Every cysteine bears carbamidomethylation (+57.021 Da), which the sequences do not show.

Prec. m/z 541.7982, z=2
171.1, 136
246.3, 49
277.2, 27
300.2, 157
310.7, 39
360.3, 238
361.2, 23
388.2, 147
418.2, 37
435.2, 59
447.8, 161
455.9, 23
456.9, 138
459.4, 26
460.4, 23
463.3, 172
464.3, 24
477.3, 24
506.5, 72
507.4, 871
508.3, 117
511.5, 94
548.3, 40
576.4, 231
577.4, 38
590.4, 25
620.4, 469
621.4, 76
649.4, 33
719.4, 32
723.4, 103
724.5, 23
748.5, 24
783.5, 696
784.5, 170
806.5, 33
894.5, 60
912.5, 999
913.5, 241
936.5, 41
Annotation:
* 912.5 = y7
* 507.4 = y4
* 783.5 = y6
* 620.4 = y5
* 913.5 = y7 M+1
* 360.3 = y3
* 576.4 = b5
* 463.3 = b4
* 784.5 = y6 M+1
* 447.8 = y7-H2O++
* 300.2 = b3
* 456.9 = y7++
* 171.1 = b2
* 508.3 = y4 M+1
* 723.4 = b6
* 621.4 = y5 M+1
* 506.5 = y8++
* 894.5 = y7-H2O
* 435.2 = a4
* 246.3 = y2
* 936.5 = b8
* 548.3 = a5
* 310.7 = y5++
* 577.4 = b5 M+1
* 464.3 = b4 M+1
* 361.2 = y3 M+1
* 724.5 = b6 M+1
Rank 1: AVEYIFNVK
Probability: 99%
PTMs: none; Formula: C52H79N11O14; Calculated mass: 1081.5808 Da; Precursor mass error: +1.0 ppm; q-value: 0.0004; Organism: Mesomycoplasma hyopneumoniae; Stretches of unproven order: none

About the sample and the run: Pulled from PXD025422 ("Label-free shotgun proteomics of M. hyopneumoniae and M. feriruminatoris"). Species listed for the study: Mesomycoplasma hyopneumoniae 232 and Mycoplasma feriruminatoris. Experimental condition: strain: 232; material: cells; medium: Hayflick medium without glucose with 0.5% sodium pyruvate; time: 48 h growth. Digest: trypsin. Fragment spectra were generated by CID and measured on LTQ Orbitrap Velos. MS2 resolution: low (0.5 m/z tolerance).